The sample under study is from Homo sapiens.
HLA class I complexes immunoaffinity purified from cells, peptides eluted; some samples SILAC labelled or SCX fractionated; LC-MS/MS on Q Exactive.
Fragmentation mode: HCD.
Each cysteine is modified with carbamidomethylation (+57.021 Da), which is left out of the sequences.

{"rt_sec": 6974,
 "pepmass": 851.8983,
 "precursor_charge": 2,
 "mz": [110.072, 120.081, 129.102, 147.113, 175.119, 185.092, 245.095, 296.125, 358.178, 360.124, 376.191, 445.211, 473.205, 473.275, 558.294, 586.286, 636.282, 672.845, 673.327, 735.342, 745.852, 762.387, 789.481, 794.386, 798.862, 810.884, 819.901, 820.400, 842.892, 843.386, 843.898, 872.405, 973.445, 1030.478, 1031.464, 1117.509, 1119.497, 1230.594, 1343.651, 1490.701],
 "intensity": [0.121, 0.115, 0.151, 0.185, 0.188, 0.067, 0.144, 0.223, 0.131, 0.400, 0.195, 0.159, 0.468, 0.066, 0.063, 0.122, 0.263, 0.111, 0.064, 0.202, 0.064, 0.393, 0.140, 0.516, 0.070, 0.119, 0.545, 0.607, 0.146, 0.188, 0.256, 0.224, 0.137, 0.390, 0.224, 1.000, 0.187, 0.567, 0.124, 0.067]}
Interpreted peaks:
| m/z | ion |
|---|---|
| 175.12 | y1 +R |
| 376.19 | y4 +GSG |
| 636.28 | y6 +ME |
| 735.34 | y7 +V |
| 872.41 | y8 +H |
| 973.45 | y9 +T |
| 1030.48 | y10 +G |
| 1117.51 | y11 +S |
| 1230.59 | y12 +L |
| 1343.65 | y13 +L |
| 1490.70 | y14 +M[+15.9949] |
| 745.85 | y14++ |
| 794.39 | y15++ +P |
| 360.12 | b3 +DPM[+15.9949] |
| 473.21 | b4 +L |
| 586.29 | b5 +L |
| 673.33 | b6 +S |
| 358.18 | y4-H2O |
| 762.39 | y15-CH4SO++ |
| 296.13 | b3-CH4SO |
| 185.09 | a2 |
| 445.21 | a4 |
| 558.29 | a5 |
| 819.90 | parent-CH4SO++ |
| 842.89 | parent-H2O++ |
| 843.39 | parent-NH3++ |
| 245.10 | int(PM[+15.9949]) |
| 110.07 | immonium H |
| 820.40 | parent-CH4SO++ iso1 |
Top hit: DPM[+15.9949]LLSGTHVMEGSGR 0.99
Modifications: oxidation on M3 | Elemental formula: C69H115N21O25S2 | Calculated monoisotopic mass: 1701.7814 Da | Error: +0.4 ppm | Cleavages seen: 12 of 15 | Precursor neutral mass: 1701.782 Da | Residues whose order the peaks leave open: M11-E12, G13-G15